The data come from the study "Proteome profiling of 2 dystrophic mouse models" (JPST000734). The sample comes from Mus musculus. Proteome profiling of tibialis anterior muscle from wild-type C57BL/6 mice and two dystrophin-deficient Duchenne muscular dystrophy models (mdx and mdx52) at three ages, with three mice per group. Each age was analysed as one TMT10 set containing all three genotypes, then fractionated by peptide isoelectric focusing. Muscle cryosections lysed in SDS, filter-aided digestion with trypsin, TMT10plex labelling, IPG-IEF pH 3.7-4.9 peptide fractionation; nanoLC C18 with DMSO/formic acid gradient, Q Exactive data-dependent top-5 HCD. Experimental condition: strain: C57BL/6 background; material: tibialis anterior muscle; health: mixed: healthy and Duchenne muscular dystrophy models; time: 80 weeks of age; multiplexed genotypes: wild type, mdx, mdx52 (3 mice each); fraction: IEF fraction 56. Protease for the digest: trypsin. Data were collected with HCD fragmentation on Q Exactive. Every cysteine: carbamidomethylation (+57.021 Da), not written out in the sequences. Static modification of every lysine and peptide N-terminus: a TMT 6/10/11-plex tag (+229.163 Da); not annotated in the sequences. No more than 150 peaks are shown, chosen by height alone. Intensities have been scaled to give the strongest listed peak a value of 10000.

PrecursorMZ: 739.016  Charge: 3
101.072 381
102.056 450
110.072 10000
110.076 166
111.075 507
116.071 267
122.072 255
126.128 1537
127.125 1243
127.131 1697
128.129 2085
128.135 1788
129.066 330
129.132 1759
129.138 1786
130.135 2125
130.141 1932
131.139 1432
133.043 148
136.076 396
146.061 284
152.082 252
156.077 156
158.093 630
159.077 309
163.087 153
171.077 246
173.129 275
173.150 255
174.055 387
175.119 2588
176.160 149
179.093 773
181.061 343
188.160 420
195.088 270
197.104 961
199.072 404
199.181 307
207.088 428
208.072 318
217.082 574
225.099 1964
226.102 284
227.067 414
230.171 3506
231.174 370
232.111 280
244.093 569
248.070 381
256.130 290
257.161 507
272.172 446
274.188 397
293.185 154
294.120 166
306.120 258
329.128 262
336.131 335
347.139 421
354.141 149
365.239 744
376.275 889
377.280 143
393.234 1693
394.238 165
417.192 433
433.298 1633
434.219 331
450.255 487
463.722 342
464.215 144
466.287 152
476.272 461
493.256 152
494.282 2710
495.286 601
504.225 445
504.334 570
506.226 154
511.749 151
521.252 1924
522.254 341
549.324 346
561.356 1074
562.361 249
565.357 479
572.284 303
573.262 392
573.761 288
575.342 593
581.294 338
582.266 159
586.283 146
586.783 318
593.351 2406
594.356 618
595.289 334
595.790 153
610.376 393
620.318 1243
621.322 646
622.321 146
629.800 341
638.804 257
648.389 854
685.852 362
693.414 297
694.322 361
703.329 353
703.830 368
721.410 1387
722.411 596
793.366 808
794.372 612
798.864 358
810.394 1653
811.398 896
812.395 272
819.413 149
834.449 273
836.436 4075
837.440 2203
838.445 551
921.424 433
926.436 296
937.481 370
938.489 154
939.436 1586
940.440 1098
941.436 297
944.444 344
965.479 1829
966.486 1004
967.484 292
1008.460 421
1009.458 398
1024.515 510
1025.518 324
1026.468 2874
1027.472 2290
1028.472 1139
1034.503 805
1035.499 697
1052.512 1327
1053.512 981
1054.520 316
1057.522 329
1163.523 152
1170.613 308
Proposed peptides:
- YTVQDESHSEW[+3.9949]VSCVR | highly likely
PTMs: oxidation to kynurenine on W11; Monoisotopic mass: 2214.0214 Da; Backbone bonds with an ion: 15 of 15; Protein match: Small ribosomal subunit protein RACK1 (Rack1, P68040); Residues: 140-155; Species: Mus musculus; Precursor neutral mass: 2214.026 Da; Order not fixed by the main ion series: none
Assignments: y1 175.119 | y2 274.188 | y3 434.219 | y4 521.252 | y5 620.318 | y6 810.394 | y7 939.436 | y8 1026.468 | y9 1163.523 | y9++ 582.266 | b1 393.234 | b2 494.282 | b3 593.351 | b4 721.410 | b5 836.436 | b6 965.479 | b7 1052.512 | b8++ 595.289 | b9++ 638.804 | b10++ 703.329 | y1-NH3 158.093 | y2-NH3 257.161 | y3-NH3 417.192 | y4-NH3 504.225 | y6-NH3 793.366 | y7-H2O 921.424 | y8-H2O 1008.460 | y9-H2O++ 573.262 | b2-H2O 476.272 | b3-H2O 575.342 | b5-NH3 819.413 | b7-H2O 1034.503 | b8-H2O++ 586.283 | b9-H2O++ 629.800 | b10-H2O++ 694.322 | a1 365.239 | a2 466.287 | a3 565.357 | a4 693.414 | a6 937.481 | a7 1024.515 | int SH-CO 197.104 | int ES-H2O 199.072 | int SH-H2O 207.088 | int ES 217.082 | int SH 225.099 | int QD 244.093 | int SC 248.070 | int VSC-H2O 329.128 | int ESH-H2O 336.131 | int VSC 347.139 | int ESH 354.141 | int SEW[+3.9949]V 506.226 | Imm-Q 101.072 | Imm-E 102.056 | Imm-H 110.072 | Imm-C(cam) 133.043 | Imm-Y 136.076 | intact tag 230.171 | tag reporter 126.128 | tag reporter 127.125 | tag reporter 127.131 | tag reporter 128.129 | tag reporter 128.135 | tag reporter 129.132 | tag reporter 129.138 | tag reporter 130.135 | tag reporter 130.141 | tag reporter 131.139 | Imm-H iso1 111.075 | int SH iso1 226.102 | intact tag iso1 231.174 | b1 iso1 394.238 | b2 iso1 495.286 | y4 iso1 522.254 | y9-H2O++ iso1 573.761 | b3 iso1 594.356 | b8++ iso1 595.790 | y5 iso1 621.322 | y5 iso2 622.321 | b10++ iso1 703.830 | b4 iso1 722.411 | y6-NH3 iso1 794.372 | y6 iso1 811.398 | y6 iso2 812.395 | b5 iso1 837.440 | b5 iso2 838.445 | a6 iso1 938.489 | y7 iso1 940.440 | y7 iso2 941.436 | b6 iso1 966.486 | b6 iso2 967.484 | y8-H2O iso1 1009.458 | a7 iso1 1025.518 | y8 iso1 1027.472 | y8 iso2 1028.472 | b7-H2O iso1 1035.499 | b7 iso1 1053.512 | b7 iso2 1054.520